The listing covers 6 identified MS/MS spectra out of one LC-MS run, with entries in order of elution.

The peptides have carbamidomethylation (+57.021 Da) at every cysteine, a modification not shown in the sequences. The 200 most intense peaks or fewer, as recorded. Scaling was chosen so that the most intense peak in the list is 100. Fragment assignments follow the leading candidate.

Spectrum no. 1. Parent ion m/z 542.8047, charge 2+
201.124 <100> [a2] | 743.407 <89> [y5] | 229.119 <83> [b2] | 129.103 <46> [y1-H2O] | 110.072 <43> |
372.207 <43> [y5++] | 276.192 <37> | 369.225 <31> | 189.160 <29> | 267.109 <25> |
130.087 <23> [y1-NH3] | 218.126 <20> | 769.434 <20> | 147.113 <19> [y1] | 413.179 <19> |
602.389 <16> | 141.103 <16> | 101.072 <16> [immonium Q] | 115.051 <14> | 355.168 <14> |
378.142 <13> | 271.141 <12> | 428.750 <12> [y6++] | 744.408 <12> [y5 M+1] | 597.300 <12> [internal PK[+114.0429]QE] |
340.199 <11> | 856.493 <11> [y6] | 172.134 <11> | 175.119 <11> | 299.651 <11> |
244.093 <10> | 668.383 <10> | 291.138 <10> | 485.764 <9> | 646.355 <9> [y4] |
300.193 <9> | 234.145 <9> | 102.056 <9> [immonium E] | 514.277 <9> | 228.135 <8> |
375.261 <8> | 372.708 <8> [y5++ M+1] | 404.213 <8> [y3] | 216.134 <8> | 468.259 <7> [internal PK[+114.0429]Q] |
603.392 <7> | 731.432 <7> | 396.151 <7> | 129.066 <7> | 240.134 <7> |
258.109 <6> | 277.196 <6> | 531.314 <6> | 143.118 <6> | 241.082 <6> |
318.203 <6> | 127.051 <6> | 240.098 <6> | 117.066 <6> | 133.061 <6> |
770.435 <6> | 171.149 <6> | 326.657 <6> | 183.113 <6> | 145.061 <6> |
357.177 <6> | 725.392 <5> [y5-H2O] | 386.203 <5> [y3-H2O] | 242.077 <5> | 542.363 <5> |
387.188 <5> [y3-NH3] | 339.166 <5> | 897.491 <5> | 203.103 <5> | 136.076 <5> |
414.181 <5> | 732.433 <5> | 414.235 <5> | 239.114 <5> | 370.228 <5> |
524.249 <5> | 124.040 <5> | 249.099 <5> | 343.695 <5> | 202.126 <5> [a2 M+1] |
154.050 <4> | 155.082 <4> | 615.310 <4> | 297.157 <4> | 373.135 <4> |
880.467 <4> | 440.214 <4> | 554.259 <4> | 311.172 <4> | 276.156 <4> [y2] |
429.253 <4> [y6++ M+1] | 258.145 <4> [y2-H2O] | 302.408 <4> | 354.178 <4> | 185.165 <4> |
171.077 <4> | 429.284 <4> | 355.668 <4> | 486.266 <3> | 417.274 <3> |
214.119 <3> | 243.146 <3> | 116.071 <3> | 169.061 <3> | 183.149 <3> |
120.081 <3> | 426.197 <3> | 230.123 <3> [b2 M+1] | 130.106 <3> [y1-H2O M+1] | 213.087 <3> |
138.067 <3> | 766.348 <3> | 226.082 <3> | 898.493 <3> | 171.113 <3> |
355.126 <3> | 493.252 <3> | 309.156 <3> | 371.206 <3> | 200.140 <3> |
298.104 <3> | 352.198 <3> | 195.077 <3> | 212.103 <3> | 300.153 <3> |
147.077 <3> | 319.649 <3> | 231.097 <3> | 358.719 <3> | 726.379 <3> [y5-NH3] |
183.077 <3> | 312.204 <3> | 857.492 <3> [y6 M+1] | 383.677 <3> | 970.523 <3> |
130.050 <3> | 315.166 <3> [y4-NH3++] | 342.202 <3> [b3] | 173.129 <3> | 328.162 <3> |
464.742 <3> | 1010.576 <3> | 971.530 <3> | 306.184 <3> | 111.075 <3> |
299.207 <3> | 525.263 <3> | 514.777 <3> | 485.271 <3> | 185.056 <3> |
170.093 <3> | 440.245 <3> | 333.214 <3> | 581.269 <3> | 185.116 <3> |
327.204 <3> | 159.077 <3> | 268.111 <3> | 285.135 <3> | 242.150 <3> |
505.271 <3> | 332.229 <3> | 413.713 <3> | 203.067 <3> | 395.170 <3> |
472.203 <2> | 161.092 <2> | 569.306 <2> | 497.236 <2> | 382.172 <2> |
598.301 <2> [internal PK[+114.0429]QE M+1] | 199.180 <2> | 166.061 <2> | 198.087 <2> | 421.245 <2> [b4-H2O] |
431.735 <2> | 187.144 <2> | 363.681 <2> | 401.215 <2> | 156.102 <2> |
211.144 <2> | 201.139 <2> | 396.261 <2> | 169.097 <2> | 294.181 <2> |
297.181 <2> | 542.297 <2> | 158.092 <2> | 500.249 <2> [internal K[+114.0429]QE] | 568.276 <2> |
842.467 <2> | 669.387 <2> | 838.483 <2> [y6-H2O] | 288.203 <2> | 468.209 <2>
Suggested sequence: DLLPK[+114.0429]QEK
Conf.: 0.99

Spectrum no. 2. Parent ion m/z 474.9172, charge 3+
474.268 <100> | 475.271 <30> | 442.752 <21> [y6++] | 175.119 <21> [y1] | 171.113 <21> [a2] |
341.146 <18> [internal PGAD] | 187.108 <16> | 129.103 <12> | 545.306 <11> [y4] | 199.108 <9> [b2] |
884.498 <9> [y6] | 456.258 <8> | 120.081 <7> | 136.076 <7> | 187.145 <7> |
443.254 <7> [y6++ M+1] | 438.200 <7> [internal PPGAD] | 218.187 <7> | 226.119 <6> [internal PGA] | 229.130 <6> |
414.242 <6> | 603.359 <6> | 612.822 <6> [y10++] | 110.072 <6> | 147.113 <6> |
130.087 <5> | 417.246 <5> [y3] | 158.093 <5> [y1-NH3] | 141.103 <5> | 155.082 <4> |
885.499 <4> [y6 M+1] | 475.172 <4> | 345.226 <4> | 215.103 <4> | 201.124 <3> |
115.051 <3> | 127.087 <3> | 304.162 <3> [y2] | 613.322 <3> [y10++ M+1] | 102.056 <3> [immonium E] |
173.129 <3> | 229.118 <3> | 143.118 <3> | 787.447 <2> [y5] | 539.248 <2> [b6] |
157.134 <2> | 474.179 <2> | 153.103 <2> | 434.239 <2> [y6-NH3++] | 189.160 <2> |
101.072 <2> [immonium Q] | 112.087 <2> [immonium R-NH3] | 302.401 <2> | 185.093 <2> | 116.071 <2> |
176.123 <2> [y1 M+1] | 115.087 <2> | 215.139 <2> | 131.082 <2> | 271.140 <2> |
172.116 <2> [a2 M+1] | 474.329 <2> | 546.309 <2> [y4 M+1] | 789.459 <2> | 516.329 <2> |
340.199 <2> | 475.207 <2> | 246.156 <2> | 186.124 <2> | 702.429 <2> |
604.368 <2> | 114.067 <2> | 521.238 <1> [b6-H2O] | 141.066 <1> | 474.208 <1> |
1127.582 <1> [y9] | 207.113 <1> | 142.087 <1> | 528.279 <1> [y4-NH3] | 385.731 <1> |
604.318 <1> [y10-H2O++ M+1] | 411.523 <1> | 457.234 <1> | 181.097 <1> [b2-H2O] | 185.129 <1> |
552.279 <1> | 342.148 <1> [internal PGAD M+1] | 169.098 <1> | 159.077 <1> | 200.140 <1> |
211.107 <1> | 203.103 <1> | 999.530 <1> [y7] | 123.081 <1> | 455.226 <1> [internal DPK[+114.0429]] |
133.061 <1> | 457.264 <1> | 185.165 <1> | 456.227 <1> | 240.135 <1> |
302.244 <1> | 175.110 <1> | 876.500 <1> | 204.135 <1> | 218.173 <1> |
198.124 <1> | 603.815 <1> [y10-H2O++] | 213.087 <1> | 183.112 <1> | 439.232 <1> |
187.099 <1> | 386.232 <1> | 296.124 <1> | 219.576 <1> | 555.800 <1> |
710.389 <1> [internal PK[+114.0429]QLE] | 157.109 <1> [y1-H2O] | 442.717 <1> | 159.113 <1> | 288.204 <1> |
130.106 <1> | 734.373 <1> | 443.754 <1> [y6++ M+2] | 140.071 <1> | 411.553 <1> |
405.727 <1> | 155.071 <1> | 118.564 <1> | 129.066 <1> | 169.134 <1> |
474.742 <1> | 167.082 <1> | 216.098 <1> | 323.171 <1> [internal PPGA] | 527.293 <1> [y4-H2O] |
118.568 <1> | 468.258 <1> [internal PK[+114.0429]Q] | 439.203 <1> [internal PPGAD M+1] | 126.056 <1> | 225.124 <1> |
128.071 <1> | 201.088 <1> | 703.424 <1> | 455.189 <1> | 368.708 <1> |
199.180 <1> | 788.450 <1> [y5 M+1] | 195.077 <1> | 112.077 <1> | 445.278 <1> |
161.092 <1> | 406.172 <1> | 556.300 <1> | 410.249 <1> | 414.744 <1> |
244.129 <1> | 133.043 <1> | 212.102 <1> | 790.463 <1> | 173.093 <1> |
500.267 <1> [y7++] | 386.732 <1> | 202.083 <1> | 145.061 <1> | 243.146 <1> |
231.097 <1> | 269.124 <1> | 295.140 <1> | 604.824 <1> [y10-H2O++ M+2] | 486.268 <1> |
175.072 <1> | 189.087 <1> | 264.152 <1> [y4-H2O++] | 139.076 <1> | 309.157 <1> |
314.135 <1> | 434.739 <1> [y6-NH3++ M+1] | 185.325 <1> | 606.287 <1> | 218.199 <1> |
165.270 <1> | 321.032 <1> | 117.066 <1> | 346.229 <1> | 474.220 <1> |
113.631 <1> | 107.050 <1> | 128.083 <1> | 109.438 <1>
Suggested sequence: TPPGADPK[+114.0429]QLER
Conf.: 0.99

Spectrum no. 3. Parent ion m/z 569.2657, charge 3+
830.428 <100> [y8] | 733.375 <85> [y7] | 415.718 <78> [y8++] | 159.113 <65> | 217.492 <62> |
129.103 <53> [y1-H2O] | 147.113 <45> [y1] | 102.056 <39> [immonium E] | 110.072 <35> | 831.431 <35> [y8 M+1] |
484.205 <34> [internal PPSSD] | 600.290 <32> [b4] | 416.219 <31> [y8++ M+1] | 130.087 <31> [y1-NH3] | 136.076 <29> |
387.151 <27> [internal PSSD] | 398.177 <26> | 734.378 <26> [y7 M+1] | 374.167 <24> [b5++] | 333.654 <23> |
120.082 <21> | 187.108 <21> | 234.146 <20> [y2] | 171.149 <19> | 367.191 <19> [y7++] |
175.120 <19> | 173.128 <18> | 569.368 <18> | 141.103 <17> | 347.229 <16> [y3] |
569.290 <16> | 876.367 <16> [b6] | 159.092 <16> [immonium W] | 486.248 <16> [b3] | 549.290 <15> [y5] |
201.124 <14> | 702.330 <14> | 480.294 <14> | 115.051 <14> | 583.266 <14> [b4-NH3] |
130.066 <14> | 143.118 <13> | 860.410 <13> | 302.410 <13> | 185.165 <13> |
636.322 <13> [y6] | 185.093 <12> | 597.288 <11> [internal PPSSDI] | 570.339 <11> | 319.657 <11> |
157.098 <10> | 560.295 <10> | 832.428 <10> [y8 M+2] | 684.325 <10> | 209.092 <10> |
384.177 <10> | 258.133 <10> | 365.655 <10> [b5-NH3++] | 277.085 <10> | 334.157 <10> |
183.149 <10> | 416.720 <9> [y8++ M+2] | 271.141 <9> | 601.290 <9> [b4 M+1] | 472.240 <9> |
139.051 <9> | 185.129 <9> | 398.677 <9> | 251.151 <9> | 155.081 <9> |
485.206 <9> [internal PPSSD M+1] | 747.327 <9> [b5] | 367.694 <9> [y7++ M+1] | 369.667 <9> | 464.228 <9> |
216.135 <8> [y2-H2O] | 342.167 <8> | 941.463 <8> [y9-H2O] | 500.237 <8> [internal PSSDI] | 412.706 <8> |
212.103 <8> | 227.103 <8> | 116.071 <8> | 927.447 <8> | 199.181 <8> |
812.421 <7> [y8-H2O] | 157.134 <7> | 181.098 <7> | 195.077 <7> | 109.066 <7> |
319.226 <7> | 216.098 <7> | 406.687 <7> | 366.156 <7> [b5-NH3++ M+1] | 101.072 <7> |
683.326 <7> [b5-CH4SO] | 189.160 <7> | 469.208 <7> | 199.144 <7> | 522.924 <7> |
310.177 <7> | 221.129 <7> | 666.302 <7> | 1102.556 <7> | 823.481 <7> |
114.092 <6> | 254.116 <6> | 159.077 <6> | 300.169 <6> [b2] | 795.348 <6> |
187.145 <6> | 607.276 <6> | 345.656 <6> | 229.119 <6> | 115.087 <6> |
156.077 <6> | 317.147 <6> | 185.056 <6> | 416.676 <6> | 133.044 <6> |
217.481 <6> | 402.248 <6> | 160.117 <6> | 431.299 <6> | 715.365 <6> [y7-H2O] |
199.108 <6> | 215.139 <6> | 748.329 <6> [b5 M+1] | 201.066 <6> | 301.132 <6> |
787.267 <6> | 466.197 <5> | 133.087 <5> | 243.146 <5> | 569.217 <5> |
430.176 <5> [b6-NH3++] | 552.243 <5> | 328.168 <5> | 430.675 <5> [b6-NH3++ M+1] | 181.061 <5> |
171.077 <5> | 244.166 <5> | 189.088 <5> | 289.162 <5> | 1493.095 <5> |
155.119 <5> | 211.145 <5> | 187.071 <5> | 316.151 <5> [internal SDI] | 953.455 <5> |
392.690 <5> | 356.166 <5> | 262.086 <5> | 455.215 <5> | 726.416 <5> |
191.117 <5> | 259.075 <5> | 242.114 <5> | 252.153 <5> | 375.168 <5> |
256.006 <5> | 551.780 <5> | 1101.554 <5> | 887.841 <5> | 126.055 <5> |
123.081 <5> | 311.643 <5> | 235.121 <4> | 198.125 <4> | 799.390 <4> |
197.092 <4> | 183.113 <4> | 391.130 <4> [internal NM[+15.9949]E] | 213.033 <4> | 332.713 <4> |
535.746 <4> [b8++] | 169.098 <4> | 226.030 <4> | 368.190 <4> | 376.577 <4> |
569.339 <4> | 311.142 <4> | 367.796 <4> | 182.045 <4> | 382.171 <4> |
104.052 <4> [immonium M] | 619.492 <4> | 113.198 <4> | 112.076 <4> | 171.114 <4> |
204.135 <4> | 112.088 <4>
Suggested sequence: K[+114.0429]GWNM[+15.9949]EPPSSDISK
Conf.: 0.99

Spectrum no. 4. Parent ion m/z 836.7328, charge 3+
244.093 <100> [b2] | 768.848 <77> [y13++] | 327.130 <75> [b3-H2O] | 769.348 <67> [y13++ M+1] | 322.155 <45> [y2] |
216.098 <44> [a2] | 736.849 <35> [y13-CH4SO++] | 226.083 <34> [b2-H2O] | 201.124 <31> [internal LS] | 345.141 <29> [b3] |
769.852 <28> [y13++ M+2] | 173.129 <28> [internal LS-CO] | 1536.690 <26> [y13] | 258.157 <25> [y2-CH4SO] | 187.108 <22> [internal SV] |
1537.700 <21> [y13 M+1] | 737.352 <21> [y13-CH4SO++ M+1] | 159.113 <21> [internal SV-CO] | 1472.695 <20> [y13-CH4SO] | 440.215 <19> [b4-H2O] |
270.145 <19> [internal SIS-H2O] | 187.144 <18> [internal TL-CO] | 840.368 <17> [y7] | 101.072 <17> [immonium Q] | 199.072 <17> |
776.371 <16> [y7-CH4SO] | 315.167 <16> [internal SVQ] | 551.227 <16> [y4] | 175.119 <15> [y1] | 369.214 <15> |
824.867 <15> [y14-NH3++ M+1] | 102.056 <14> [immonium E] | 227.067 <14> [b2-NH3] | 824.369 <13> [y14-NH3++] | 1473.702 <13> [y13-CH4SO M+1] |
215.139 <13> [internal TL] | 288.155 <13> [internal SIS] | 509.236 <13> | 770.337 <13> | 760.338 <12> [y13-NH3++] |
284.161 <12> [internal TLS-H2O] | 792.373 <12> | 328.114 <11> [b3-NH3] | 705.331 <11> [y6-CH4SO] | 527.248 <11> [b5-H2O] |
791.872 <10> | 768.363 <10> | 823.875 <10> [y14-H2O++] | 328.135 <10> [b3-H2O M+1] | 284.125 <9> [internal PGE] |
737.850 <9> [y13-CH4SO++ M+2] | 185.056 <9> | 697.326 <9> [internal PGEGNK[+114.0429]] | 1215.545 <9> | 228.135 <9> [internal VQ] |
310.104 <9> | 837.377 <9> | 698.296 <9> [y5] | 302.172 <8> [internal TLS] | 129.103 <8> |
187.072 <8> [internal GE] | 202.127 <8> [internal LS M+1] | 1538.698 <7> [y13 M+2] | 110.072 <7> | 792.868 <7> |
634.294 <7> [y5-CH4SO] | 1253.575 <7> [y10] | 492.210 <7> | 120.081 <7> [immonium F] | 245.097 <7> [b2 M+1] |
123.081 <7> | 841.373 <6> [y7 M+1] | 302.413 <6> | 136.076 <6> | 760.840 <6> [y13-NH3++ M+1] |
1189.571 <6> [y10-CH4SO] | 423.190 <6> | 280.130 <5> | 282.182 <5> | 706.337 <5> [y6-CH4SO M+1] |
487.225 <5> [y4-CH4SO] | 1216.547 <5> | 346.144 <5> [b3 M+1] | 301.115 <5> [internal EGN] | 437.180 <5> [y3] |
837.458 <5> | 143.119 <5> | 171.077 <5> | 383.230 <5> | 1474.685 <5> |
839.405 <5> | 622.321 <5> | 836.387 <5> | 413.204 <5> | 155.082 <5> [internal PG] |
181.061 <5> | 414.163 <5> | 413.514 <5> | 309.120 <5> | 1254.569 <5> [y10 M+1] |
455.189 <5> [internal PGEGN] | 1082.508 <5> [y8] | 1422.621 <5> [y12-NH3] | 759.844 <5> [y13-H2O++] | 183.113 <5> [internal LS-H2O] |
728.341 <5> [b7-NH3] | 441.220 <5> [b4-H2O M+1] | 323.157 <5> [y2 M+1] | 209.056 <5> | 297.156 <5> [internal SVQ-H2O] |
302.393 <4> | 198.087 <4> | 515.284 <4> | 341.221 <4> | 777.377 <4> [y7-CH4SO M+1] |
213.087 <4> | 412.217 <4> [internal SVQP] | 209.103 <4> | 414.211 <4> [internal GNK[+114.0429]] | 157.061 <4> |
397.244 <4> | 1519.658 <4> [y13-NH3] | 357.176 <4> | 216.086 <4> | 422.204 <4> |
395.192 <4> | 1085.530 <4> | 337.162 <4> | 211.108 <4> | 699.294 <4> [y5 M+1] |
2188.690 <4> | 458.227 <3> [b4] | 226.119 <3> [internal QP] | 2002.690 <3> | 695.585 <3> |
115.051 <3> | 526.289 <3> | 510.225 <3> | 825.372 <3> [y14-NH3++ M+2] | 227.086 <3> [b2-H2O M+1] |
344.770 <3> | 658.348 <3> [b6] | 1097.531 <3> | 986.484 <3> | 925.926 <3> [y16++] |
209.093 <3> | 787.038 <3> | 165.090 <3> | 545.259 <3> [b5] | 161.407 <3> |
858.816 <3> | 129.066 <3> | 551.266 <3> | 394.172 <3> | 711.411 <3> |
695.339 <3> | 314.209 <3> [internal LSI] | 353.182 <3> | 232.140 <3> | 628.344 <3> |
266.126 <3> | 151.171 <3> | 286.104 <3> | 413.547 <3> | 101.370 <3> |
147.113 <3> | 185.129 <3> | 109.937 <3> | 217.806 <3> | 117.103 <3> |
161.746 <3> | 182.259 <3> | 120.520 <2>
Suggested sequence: NETLSISVQPGEGNK[+114.0429]AAFNDM[+15.9949]R
Conf.: 0.99

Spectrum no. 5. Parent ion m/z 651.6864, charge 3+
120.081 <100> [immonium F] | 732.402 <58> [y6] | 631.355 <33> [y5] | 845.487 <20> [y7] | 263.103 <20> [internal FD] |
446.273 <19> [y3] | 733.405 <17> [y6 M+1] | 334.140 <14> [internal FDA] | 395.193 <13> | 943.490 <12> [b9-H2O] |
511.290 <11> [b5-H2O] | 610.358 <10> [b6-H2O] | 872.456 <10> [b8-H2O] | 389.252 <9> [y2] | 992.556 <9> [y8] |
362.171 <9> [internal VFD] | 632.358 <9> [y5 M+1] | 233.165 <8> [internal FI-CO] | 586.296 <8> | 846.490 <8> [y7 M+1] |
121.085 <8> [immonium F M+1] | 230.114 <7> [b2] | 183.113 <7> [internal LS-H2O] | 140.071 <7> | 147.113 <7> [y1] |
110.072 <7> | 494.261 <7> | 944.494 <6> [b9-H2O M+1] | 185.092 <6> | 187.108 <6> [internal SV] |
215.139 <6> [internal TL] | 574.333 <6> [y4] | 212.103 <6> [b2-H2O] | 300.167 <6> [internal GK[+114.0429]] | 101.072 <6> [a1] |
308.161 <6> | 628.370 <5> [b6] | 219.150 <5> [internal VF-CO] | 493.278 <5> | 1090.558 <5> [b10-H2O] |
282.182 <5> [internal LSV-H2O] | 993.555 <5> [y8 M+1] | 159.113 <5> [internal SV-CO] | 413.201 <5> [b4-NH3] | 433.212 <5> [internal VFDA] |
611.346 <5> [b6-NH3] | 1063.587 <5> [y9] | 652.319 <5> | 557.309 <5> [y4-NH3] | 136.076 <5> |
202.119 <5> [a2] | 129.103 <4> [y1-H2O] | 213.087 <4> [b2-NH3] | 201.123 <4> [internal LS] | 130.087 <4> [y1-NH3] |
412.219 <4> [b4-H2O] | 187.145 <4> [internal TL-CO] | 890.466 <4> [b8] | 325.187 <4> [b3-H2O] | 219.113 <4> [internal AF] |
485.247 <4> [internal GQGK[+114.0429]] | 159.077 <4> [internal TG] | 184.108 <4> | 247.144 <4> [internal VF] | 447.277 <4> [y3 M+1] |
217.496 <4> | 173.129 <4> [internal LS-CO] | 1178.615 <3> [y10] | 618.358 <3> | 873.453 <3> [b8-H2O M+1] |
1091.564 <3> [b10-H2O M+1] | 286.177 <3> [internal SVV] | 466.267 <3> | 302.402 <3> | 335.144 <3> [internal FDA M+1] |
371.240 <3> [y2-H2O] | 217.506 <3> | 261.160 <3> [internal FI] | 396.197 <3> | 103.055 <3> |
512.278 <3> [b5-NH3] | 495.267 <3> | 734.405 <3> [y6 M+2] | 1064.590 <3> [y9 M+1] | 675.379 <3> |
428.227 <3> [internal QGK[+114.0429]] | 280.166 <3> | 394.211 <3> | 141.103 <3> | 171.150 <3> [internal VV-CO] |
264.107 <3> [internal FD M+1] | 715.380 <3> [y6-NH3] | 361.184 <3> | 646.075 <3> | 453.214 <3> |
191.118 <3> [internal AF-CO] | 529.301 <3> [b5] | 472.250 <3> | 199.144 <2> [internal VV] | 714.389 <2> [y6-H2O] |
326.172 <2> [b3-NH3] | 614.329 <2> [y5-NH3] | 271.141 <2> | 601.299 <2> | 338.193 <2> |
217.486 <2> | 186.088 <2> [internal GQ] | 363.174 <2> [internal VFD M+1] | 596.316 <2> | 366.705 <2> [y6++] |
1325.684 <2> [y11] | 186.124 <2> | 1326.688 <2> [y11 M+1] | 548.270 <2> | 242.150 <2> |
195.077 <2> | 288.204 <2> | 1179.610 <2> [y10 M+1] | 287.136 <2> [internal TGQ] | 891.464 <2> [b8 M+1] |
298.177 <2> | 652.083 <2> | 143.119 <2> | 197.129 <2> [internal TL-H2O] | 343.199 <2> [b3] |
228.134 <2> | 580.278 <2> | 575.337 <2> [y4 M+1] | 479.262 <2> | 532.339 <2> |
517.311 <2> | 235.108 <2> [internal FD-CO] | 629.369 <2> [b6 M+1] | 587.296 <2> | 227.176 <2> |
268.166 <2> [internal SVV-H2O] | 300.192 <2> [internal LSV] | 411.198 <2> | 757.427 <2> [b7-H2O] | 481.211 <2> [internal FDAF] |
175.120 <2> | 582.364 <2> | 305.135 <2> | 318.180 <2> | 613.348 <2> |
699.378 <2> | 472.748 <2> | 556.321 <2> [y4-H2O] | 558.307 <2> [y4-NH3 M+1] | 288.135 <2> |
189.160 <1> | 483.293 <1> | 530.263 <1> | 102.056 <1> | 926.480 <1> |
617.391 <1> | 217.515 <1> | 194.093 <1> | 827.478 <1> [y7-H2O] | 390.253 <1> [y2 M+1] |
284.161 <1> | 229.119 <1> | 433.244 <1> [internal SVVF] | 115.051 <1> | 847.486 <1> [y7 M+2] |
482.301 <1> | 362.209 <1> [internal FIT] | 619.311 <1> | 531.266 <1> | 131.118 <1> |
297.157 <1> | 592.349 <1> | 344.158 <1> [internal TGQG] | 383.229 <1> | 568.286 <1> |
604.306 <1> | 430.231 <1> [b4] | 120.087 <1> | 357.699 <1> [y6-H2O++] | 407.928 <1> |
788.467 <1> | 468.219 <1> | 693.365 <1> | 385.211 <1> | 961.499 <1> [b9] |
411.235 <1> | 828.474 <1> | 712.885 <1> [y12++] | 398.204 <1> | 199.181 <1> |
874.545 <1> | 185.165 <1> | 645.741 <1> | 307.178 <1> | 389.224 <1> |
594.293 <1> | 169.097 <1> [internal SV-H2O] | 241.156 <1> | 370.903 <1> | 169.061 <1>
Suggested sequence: QTLSVVFDAFITGQGK[+114.0429]K
Conf.: 0.99

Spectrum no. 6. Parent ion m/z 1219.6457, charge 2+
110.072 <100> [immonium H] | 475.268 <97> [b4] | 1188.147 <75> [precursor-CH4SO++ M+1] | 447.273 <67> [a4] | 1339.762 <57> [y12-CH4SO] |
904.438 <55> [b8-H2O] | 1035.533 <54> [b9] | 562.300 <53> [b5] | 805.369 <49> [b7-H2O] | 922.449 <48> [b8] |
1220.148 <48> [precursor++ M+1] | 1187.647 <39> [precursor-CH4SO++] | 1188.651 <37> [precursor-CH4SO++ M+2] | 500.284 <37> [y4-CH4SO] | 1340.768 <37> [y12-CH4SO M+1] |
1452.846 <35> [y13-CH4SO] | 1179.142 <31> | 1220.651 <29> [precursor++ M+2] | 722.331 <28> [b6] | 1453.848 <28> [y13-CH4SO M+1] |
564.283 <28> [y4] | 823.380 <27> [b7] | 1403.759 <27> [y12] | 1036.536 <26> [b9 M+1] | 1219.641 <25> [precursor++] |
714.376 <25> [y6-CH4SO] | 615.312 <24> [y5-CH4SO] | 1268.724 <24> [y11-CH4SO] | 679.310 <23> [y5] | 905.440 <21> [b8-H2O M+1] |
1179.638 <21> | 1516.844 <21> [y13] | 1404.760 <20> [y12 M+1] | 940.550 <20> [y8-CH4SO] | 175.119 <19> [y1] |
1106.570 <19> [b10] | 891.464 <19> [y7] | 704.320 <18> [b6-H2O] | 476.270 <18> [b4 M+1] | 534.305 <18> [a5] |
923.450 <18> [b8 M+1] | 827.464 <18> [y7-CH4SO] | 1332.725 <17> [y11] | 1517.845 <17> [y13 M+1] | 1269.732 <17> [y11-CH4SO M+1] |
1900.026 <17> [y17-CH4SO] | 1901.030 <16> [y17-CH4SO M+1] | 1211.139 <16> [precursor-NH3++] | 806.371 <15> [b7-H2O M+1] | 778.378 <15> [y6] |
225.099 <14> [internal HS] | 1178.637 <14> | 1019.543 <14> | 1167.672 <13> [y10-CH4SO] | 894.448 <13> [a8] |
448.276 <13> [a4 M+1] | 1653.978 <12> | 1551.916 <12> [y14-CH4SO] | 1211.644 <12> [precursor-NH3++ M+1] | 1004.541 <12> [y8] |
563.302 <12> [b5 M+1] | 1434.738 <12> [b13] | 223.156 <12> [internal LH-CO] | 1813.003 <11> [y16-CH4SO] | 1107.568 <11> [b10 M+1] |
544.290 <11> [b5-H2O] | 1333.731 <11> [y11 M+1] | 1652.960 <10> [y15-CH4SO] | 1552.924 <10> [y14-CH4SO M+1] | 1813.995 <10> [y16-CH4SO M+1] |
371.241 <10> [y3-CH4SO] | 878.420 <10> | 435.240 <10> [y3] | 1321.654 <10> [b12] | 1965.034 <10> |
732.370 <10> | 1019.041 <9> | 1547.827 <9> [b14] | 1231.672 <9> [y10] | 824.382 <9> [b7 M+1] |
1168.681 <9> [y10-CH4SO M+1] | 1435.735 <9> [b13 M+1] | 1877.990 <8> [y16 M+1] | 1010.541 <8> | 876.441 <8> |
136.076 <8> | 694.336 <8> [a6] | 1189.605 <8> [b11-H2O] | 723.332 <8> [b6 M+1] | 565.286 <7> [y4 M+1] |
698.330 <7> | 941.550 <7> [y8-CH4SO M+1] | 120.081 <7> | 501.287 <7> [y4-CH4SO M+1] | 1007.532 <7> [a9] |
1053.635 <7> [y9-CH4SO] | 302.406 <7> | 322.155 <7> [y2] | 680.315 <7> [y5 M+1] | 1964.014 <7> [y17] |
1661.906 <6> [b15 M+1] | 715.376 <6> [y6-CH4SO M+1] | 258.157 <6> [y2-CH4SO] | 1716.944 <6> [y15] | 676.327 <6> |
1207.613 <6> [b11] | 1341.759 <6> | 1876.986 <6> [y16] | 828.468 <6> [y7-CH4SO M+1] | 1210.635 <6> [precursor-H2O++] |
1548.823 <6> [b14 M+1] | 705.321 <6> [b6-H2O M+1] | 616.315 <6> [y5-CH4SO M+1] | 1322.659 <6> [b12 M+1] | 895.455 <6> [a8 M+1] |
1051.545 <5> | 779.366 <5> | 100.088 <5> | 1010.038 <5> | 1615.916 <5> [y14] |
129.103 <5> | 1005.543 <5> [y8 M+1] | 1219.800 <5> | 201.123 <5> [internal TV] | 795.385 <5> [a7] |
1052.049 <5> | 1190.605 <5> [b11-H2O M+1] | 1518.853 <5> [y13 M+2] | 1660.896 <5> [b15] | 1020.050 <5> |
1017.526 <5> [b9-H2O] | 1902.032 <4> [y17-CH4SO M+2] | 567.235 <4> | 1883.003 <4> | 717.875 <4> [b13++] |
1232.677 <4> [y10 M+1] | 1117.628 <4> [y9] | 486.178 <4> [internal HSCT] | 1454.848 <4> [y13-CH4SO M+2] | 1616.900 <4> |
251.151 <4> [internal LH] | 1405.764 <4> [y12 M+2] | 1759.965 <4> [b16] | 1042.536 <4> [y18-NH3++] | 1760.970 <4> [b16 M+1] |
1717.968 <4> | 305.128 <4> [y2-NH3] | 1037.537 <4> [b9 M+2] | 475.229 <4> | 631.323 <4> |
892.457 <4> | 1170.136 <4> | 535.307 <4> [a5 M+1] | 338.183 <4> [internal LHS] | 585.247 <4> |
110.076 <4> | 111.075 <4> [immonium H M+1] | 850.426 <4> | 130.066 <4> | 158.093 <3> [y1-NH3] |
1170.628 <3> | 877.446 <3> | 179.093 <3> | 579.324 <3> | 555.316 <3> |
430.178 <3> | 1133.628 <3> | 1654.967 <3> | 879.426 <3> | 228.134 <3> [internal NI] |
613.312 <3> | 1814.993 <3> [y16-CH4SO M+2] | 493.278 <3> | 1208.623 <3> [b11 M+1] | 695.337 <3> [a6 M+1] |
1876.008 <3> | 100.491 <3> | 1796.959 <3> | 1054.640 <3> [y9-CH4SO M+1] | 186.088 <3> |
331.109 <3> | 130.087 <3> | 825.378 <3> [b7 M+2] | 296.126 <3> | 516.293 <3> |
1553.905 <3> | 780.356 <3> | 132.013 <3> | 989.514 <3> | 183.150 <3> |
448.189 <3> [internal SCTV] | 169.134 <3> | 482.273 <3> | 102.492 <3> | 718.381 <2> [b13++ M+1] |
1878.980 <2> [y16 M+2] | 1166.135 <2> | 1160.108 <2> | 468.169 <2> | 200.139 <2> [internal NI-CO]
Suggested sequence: [-17.0265]-QLLHSCTVIATNILLVDEIM[+15.9949]R
Conf.: 0.99

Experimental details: The sample originates from Homo sapiens. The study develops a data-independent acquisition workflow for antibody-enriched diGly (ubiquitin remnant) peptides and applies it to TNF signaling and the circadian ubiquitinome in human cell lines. Conditions of this sample: strain: U2OS; material: cells; treatment: MG132 (proteasome inhibitor); dose: 10 µM; time: 4 h; medium: DMEM with 10% fetal bovine serum; extract: diGly (K-ε-GG) antibody enrichment; fraction: pool P1. The proteins were cleaved with trypsin. Acquired on Q Exactive with HCD.